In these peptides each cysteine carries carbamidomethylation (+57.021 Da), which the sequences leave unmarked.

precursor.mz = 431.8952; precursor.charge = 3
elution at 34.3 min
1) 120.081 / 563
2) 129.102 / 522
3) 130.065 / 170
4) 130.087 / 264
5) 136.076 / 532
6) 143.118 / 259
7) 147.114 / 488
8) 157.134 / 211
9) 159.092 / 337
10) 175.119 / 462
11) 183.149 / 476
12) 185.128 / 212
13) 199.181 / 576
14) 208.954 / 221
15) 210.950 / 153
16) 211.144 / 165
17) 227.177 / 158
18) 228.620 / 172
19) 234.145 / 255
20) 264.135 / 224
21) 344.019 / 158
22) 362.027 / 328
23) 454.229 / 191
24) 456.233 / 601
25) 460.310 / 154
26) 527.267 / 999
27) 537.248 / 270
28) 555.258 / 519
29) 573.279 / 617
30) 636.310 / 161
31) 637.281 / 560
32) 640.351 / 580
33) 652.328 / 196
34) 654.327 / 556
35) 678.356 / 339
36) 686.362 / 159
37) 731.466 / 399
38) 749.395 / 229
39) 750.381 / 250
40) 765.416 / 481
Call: PPSWSVLAGHSR
Confidence: 90%
Chemical formula: C58H88N18O16; Mass error: +0.9 ppm; Intensity explained: 36%; Backbone bonds with an ion: 5 of 11; Organism: Homo sapiens; Measured neutral mass: 1292.664 Da; Residues whose order the peaks leave open: P1-S5, G9-S11
Fragment ions: immonium W 159.092 | y1 175.119 | y4++ 228.620 | y5++ 264.135 | y4 456.233 | y5 527.267 | b5-H2O 537.248 | b5 555.258 | b6-H2O 636.310 | y6 640.351 | b6 654.327 | b7-H2O 749.395

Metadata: Sample organism: Homo sapiens. Sample details: material: laser-microdissected glomeruli (FFPE kidney biopsy). The proteins had been digested by trypsin.